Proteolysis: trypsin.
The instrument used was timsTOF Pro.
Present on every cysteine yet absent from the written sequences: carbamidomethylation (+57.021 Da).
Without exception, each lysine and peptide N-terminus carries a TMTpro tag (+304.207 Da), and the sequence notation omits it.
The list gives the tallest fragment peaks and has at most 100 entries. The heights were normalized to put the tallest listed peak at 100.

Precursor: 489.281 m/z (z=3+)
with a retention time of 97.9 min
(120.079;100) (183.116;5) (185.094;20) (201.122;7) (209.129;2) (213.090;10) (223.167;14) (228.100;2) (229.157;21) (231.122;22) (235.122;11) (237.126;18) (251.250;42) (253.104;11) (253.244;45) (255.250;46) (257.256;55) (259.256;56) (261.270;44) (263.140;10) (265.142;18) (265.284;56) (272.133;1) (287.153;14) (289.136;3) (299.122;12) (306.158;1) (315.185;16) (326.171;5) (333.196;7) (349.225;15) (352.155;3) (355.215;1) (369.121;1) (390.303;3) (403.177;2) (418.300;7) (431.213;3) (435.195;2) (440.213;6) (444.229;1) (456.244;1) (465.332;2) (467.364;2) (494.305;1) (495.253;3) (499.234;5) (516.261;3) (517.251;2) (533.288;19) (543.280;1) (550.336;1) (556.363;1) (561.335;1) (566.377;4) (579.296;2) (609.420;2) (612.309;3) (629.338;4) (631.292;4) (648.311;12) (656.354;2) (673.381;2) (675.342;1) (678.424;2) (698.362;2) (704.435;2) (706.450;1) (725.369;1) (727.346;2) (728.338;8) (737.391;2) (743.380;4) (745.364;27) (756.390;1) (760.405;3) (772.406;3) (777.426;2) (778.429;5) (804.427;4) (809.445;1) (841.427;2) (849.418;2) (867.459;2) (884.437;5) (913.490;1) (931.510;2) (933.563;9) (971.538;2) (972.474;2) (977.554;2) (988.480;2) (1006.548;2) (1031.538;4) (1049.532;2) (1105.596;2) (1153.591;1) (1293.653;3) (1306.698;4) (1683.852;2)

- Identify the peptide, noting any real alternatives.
  1. LFRPDLNMR 0.99

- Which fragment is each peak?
  imm. F 120.079; y6 745.364; y4 533.288; y5 648.311; b5 933.563; y6-NH3 728.338; b1 418.300; PDLN internal 440.213; PDL internal 326.171; y7-NH3 884.437; y5-NH3 631.292; y2-NH3 289.136; y4-NH3 516.261; a1 390.303; b3-NH3 704.435; y6-H2O 727.346; y3-NH3 403.177; y2 306.158

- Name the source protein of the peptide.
  Branched-chain-amino-acid aminotransferase (Bcat1, A0A8C2M2P4), residues 170 to 178; it is shared, with other genes numbering 1.

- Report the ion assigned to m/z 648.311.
  Peak m/z 648.311 -> y5: the last 5 residues (DLNMR), charge 1+.

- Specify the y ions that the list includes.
  y2, y4, y5 and y6.